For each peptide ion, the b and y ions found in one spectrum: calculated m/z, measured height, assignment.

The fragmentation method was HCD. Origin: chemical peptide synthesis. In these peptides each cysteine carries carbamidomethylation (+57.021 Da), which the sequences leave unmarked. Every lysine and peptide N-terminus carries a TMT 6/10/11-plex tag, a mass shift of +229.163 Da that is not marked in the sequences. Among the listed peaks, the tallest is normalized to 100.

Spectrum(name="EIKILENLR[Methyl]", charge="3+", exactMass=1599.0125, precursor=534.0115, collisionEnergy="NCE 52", mz_array=np.array([189.135, 302.219, 359.213, 415.281, 416.262, 471.823, 472.297, 528.365, 545.304, 592.886, 649.908, 658.388, 771.472, 829.555]), intensity_array=np.array([100, 11, 79, 47, 20, 26, 31, 12, 8, 5, 3, 10, 9, 3]), ann=["y1", "y2", "b1", "b3(2+)", "y3", "b4(2+)", "b2", "b5(2+)", "y4", "b6(2+)", "b7(2+)", "y5", "y6", "b3"])

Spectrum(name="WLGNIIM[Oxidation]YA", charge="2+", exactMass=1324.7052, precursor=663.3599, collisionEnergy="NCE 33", mz_array=np.array([253.118, 400.154, 416.250, 513.238, 529.334, 586.355, 700.398, 813.482, 926.566, 1073.602]), intensity_array=np.array([30, 20, 7, 1, 8, 5, 72, 100, 50, 20]), ann=["y2", "y3", "b1", "y4", "b2", "b3", "b4", "b5", "b6", "b7"])

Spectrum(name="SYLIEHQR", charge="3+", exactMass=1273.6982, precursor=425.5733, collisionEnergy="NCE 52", mz_array=np.array([175.119, 220.622, 303.178, 317.202, 440.236, 480.266, 569.279, 593.350]), intensity_array=np.array([26, 3, 12, 100, 7, 34, 3, 4]), ann=["y1", "y3(2+)", "y2", "b1", "y3", "b2", "y4", "b3"])

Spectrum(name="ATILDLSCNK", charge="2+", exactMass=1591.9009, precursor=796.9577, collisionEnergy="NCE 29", mz_array=np.array([301.207, 376.276, 402.255, 490.319, 515.339, 628.423, 650.349, 737.381, 743.450, 850.465, 856.534, 943.566, 965.492, 1078.576, 1191.661, 1217.640, 1292.708]), intensity_array=np.array([32, 16, 21, 11, 42, 32, 16, 37, 100, 95, 26, 11, 42, 37, 16, 5, 26]), ann=["b1", "y1", "b2", "y2", "b3", "b4", "y3", "y4", "b5", "y5", "b6", "b7", "y6", "y7", "y8", "b9", "y9"])

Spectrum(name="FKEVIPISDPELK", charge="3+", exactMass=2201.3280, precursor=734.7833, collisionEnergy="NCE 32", mz_array=np.array([358.231, 367.752, 376.276, 432.273, 481.807, 489.360, 538.349, 564.329, 586.876, 618.402, 620.871, 643.418, 686.934, 715.455, 734.927, 744.447, 830.482, 857.495, 863.539, 914.037, 917.514, 962.608, 1030.598, 1075.692, 1127.651, 1240.735, 1285.828, 1487.887]), intensity_array=np.array([14, 2, 12, 17, 50, 12, 100, 15, 12, 4, 2, 20, 6, 79, 36, 54, 7, 3, 3, 2, 20, 10, 4, 24, 36, 3, 1, 5]), ann=["y4(2+)", "b2(2+)", "y1", "b3(2+)", "b4(2+)", "y2", "b5(2+)", "y8(2+)", "b6(2+)", "y3", "y9(2+)", "b7(2+)", "b8(2+)", "y4", "y11(2+)", "b9(2+)", "y5", "b11(2+)", "b3", "b12(2+)", "y6", "b4", "y7", "b5", "y8", "y9", "b7", "b9"])

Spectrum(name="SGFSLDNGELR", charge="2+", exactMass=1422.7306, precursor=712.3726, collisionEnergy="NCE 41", mz_array=np.array([175.119, 288.203, 317.202, 374.224, 417.246, 474.267, 521.292, 588.310, 608.324, 703.337, 721.408, 816.421, 836.435, 903.453, 950.478, 1007.500, 1050.521, 1107.543, 1136.542]), intensity_array=np.array([84, 78, 21, 22, 2, 9, 34, 100, 53, 9, 16, 5, 52, 9, 11, 14, 4, 9, 10]), ann=["y1", "y2", "b1", "b2", "y3", "y4", "b3", "y5", "b4", "y6", "b5", "y7", "b6", "y8", "b7", "b8", "y9", "y10", "b9"])

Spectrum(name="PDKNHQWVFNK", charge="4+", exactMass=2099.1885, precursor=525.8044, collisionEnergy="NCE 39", mz_array=np.array([319.197, 350.875, 376.276, 393.561, 400.258, 434.570, 442.250, 455.587, 457.279, 488.610, 490.319, 589.838, 637.387, 682.877, 732.412, 736.456, 922.535]), intensity_array=np.array([3, 28, 50, 79, 6, 4, 10, 13, 68, 13, 55, 80, 100, 10, 4, 31, 12]), ann=["y3(2+)", "b5(3+)", "y1", "b6(3+)", "b3(2+)", "y8(3+)", "b2", "b7(3+)", "b4(2+)", "b8(3+)", "y2", "b6(2+)", "y3", "b7(2+)", "b8(2+)", "y4", "y5"])

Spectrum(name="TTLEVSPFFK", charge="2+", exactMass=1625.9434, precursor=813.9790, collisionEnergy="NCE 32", mz_array=np.array([331.218, 376.276, 432.266, 523.344, 545.350, 670.413, 674.392, 767.465, 773.461, 854.497, 860.493, 953.566, 957.545, 1082.608, 1104.614, 1195.692, 1251.682, 1296.740]), intensity_array=np.array([46, 58, 42, 35, 37, 7, 100, 100, 66, 75, 59, 29, 1, 19, 9, 10, 6, 14]), ann=["b1", "y1", "b2", "y2", "b3", "y3", "b4", "y4", "b5", "y5", "b6", "y6", "b7", "y7", "b8", "y8", "b9", "y9"])

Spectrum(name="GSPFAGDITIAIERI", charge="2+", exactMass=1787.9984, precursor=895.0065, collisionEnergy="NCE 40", mz_array=np.array([287.192, 288.203, 374.224, 417.246, 618.345, 689.382, 746.403, 815.499, 861.430, 928.583, 974.514, 1075.562, 1100.631, 1171.668, 1259.683, 1415.789]), intensity_array=np.array([55, 38, 80, 9, 38, 24, 16, 59, 100, 65, 17, 26, 14, 11, 11, 16]), ann=["b1", "y2", "b2", "y3", "b4", "b5", "b6", "y7", "b7", "y8", "b8", "b9", "y10", "y11", "b11", "y13"])